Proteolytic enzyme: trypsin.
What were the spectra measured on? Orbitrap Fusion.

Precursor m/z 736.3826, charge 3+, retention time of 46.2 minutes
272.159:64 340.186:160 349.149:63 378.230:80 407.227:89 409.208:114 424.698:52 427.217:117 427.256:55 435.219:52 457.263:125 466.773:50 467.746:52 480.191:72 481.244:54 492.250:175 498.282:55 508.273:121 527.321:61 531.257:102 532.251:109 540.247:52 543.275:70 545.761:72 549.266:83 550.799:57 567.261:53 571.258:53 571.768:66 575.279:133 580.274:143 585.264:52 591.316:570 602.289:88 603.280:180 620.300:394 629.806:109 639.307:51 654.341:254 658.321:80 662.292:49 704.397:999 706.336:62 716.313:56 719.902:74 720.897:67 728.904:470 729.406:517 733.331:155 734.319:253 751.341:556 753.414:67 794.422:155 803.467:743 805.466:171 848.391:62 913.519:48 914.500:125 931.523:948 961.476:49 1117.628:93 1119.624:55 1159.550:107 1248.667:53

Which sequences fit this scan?
ASIYNAMPIESVQVLVDVMK
Certainty: firm, 99%

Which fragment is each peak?
272.16 is b3, 340.19 is int. PIE, 349.15 is int. YNA, 407.23 is a4, 427.22 is int. PIES, 427.26 is int. VLVD, 435.22 is b4, 457.26 is y8-H2O++, 480.19 is int. YNAM, 492.25 is y4, 531.26 is b5-H2O, 549.27 is b5, 550.80 is y10-NH3++, 591.32 is y5, 602.29 is b6-H2O, 603.28 is b6-NH3, 620.30 is b6, 654.34 is int. PIESVQ, 704.40 is y6, 719.90 is y13-H2O++, 728.90 is y13++, 729.41 is y13++ isotope, 733.33 is b7-H2O, 734.32 is b7-NH3, 751.34 is b7, 794.42 is y14++, 803.47 is y7, 848.39 is b8, 913.52 is y8-H2O, 914.50 is y8-NH3, 931.52 is y8, 961.48 is b9, 1117.63 is y10, 1159.55 is b11-H2O

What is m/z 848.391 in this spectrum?
mz=848.391; ion=b8; description=the first 8 residues (ASIYNAMP), charge 1+

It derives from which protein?
Phosphoserine aminotransferase (serC, A0A444VUA8, Flavobacterium anhuiense), residues 331 to 350.